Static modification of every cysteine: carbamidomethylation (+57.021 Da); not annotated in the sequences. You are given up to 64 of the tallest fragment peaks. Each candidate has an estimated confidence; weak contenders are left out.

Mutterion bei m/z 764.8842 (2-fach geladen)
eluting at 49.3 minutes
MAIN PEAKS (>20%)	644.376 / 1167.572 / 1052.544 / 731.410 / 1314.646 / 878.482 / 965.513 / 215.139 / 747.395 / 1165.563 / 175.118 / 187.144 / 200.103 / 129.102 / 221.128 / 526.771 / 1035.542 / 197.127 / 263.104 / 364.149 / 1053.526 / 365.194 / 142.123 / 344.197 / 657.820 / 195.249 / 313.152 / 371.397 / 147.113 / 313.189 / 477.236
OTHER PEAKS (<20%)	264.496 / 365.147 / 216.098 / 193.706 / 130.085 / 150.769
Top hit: LTFDSSFSPNTGKK
Confidence: 0.99
Not ruled out: -
Modifications: none
Precursor mass error: -2.0 ppm
Cleavages seen: 8 of 13
From protein: Non-selective voltage-gated ion channel VDAC1 (VDAC1, P21796)
Residues: 97-110
Measured neutral mass: 1527.754 Da
Fragment annotation: 147.11 y1, 644.38 y6, 731.41 y7, 878.48 y8, 965.51 y9, 1052.54 y10, 526.77 y10^2, 1167.57 y11, 1314.65 y12, 657.82 y12^2, 215.14 b2, 477.24 b4, 129.10 y1-H2O, 130.09 y1-NH3, 197.13 b2-H2O, 344.20 b3-H2O, 187.14 a2, 216.10 NT internal, 263.10 FD internal, 313.15 PNT internal, 364.15 TFD internal

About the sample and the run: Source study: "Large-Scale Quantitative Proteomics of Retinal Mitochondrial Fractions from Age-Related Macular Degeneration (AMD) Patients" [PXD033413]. Sample: Homo sapiens. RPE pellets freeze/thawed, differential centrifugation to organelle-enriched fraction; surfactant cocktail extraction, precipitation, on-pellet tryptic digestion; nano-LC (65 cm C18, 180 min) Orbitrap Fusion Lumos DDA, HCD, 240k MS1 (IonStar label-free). Conditions of this sample: material: retinal pigment epithelium, organelle-enriched fraction; clinical group: early AMD (Minnesota Grading System stage 2). The peptides result from digestion with trypsin. Instrument for these spectra: Orbitrap Fusion Lumos.